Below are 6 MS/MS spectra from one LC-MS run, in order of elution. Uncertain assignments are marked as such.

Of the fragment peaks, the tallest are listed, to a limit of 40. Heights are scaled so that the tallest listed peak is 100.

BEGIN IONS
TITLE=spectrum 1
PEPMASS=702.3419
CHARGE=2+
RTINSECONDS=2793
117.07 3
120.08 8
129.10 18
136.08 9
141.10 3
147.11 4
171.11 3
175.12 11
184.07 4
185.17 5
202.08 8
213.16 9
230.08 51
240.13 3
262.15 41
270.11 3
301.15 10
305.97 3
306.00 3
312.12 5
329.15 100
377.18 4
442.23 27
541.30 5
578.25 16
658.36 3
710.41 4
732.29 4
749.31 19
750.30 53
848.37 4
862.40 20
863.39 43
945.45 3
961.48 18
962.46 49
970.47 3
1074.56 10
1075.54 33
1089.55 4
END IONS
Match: NDVIVLGN[Deamidated]SNDSR
Confidence in the match: low
Could also be: NDVLVLGN[Deamidated]SNDSR (low)
The I/L forms fit the peaks equally well.
Fragment ions under the best match: 329.15 = b3; 750.30 = y7; 230.08 = b2; 962.46 = y9; 863.39 = y8; 262.15 = y2; 1075.54 = y10; 442.23 = b4; 578.25 = y5; 175.12 = y1; 301.15 = a3; 213.16 = int. VI; 202.08 = a2; 312.12 = b3-NH3; 541.30 = b5; 185.17 = int. VI-CO; 377.18 = y3; 732.29 = y7-H2O; 171.11 = int. LG

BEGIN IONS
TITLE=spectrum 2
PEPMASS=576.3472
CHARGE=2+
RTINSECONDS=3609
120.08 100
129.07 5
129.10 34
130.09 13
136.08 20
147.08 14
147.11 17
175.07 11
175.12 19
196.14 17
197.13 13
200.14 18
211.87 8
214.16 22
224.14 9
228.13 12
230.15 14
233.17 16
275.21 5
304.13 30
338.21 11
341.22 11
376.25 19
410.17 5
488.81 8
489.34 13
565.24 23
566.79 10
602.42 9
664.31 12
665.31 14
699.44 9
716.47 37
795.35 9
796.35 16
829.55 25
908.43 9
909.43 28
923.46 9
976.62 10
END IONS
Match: SSFLNIITKK via the M+1 peak
Confidence in the match: very high
Mods: none
Formula: C53H91N13O15
Fragment ions: 120.08 = imm F; 716.47 = y6; 129.10 = y1-H2O; 304.13 = b3-H2O; 829.55 = y7; 376.25 = y3; 200.14 = int. LN-CO; 147.11 = y1; 147.08 = a2; 230.15 = int. TK; 489.34 = y4; 130.09 = y1-NH3; 228.13 = int. LN; 341.22 = int. LNI; 175.07 = b2; 976.62 = y8; 602.42 = y5; 699.44 = y6-NH3; 488.81 = y8++; 275.21 = y2

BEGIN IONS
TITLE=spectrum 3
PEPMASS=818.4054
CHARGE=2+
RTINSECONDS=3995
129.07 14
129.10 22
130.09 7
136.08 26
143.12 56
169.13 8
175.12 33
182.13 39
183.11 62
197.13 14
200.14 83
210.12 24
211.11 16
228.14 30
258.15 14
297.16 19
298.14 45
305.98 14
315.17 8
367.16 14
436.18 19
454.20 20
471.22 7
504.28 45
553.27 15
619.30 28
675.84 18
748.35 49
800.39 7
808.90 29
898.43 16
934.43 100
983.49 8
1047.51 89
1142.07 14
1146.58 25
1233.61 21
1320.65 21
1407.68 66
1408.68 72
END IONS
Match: QVSSSVLWEDSIER via the M+1 peak
Confidence in the match: very high
Mods: none
Formula: C70H111N19O26
Fragment ions: 934.43 = y7; 1047.51 = y8; 200.14 = a2; 1408.68 = y12 iso1; 1407.68 = y12; 748.35 = y6; 298.14 = b3-NH3; 504.28 = y4; 175.12 = y1; 228.14 = b2; 808.90 = parent-H2O++; 619.30 = y5; 1146.58 = y9; 210.12 = b2-H2O; 1233.61 = y10; 1320.65 = y11; 297.16 = b3-H2O; 211.11 = b2-NH3; 315.17 = b3; 471.22 = b5-H2O

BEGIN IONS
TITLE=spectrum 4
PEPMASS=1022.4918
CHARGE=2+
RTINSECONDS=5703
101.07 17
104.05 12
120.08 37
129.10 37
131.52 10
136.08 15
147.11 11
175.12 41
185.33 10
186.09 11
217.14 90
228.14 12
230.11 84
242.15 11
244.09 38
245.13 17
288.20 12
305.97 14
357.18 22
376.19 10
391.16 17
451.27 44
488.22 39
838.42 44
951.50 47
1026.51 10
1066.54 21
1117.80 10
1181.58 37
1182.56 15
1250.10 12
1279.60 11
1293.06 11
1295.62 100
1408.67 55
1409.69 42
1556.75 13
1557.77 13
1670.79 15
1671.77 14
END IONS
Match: MIQDFINDDLSNWYIR via the M+1 peak
Confidence in the match: very high
Mods: none
Formula: C92H135N23O28S
Fragment ions: 1295.62 = y10; 217.14 = a2; 1408.67 = y11; 951.50 = y7; 838.42 = y6; 451.27 = y3; 175.12 = y1; 488.22 = b4; 244.09 = int. QD; 1181.58 = y9; 120.08 = imm F; 357.18 = int. IQD; 1066.54 = y8; 101.07 = imm Q; 391.16 = int. QDF; 245.13 = b2; 136.08 = imm Y; 1670.79 = y13; 228.14 = int. IN; 288.20 = y2; 104.05 = imm M; 242.15 = int. IQ; 376.19 = int. DFI

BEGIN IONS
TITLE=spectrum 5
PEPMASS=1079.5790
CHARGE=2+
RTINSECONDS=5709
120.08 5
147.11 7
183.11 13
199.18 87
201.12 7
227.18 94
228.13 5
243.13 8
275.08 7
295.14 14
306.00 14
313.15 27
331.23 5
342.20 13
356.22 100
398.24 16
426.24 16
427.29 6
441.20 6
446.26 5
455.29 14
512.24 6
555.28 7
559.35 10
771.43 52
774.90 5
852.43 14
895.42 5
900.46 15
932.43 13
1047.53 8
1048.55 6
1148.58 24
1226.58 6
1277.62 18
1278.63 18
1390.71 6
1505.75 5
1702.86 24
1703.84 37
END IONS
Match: LIEVPTN[Deamidated]IETFEPDLDALK
Confidence in the match: moderate
Could also be: LIEVPTNIETFEPDLDALK via the M+1 peak (very low)
The 1 Da shift has two readings: isotope or deamidation.
Fragment ions under the best match: 356.22 = b3; 227.18 = b2; 199.18 = a2; 771.43 = y7; 1703.84 = y15; 1148.58 = y10; 1278.63 = y11 iso1; 1277.62 = y11; 900.46 = y8; 852.43 = y15++; 455.29 = b4; 342.20 = int. IEV; 559.35 = y5; 1047.53 = y9; 243.13 = int. IE; 147.11 = y1; 427.29 = a4; 441.20 = int. PDLD; 512.24 = int. PDLDA; 1390.71 = y12; 1505.75 = y13; 120.08 = imm F; 446.26 = y4; 331.23 = y3

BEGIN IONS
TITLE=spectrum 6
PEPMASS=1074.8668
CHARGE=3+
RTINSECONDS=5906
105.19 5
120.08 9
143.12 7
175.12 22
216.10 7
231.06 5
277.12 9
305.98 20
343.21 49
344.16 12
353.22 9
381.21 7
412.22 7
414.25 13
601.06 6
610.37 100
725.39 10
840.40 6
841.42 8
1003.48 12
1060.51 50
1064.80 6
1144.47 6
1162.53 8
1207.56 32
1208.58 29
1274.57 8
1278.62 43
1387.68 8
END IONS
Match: EVGIEQFNDELLVGTNAIAFGYDDPVAPAR via the M+2 peak
Confidence in the match: high
Mods: none
Formula: C144H218N36O48
Fragment ions: 610.37 = y6; 1060.51 = y10; 343.21 = y3; 1278.62 = y12; 1207.56 = y11; 175.12 = y1; 414.25 = y4; 1003.48 = y9; 344.16 = int. GTNA; 725.39 = y7; 120.08 = imm F; 1274.57 = b11; 1387.68 = b12; 381.21 = b4-H2O; 216.10 = int. TN; 1144.47 = b10-NH3

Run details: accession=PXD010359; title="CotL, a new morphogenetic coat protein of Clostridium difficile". Source species: Clostridioides difficile 630. Recorded for this sample: strain: 630; material: spores; extract: total spore proteins, urea 8 M. Digested with trypsin. Instrument used: Q Exactive HF. Fragmentation used: HCD.